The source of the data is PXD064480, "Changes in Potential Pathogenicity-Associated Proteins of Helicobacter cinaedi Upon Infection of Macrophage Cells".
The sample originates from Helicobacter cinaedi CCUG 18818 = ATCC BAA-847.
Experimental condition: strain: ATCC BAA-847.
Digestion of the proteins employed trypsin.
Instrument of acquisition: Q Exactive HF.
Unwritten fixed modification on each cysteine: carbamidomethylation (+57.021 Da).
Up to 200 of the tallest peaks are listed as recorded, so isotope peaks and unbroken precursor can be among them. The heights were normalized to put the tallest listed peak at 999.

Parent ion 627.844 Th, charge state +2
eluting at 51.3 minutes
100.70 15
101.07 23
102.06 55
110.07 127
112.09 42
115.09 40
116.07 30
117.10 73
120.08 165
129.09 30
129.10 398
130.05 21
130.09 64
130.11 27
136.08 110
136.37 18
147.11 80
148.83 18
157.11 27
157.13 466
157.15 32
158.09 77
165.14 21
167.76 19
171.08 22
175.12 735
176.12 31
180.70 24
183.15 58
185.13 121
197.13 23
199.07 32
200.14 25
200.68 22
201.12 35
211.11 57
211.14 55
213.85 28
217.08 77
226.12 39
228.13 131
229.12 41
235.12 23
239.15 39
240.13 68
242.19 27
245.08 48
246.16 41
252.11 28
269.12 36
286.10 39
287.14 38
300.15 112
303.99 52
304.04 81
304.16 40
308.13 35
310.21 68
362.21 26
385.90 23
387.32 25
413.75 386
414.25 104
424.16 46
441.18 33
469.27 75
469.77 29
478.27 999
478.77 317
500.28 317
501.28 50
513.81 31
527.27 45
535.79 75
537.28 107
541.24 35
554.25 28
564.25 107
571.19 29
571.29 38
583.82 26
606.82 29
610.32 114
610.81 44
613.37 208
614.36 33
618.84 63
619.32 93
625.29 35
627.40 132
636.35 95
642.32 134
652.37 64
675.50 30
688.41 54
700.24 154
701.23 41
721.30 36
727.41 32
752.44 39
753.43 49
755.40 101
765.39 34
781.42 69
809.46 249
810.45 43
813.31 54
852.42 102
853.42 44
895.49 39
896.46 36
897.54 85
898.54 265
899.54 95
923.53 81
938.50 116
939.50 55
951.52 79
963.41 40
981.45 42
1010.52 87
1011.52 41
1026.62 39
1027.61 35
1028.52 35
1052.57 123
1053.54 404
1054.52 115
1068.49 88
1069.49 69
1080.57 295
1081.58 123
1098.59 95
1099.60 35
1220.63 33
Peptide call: ALDEGRLPVER [confident]
Mods: none
Theoretical neutral mass: 1253.6728 Da
Backbone bonds with an ion: 7 of 10
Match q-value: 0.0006
Neutral mass: 1253.673 Da
Labelled peaks: 478.27 y8(2+), 175.12 y1, 157.13 a2, 1053.54 y9-NH3, 413.75 y7(2+), 478.77 y8(2+) M+1, 500.28 y4, 1080.57 b10, 809.46 y7-NH3, 613.37 y5, 642.32 b6, 1052.57 a10, 185.13 b2, 938.50 y8-NH3, 300.15 b3, 414.25 y7(2+) M+1, 755.40 b7, 619.32 p-NH3(2+), 923.53 a9, 951.52 b9, 158.09 y1-NH3, 217.08 internal DE-CO, 469.27 y8-H2O(2+), 535.79 y9(2+), 310.21 internal LPV, 618.84 p-H2O(2+), 183.15 internal LP-CO, 939.50 y8-NH3 M+1, 102.06 Imm-E, 211.14 internal LP, 501.28 y4 M+1, 245.08 internal DE, 527.27 y9-NH3(2+), 112.09 Imm-R-NH3, 229.12 internal LD, 304.16 y2, 752.44 y6-NH3, 287.14 y2-NH3, 625.29 b6-NH3, 201.12 internal LD-CO, 727.41 a7, 176.12 y1 M+1, 469.77 y8-H2O(2+) M+1, 157.11 y1-H2O, 583.82 y10-NH3(2+), 197.13 internal PV
Likely also present: HNDGM(ox)EISESEVYQAR, charge 3, m/z 627.61; its peaks: 246.16 y2, 424.16 b4, 537.28 y4, 571.19 b5, 636.35 y5, 765.39 y6, 852.42 y7, 1068.49 y9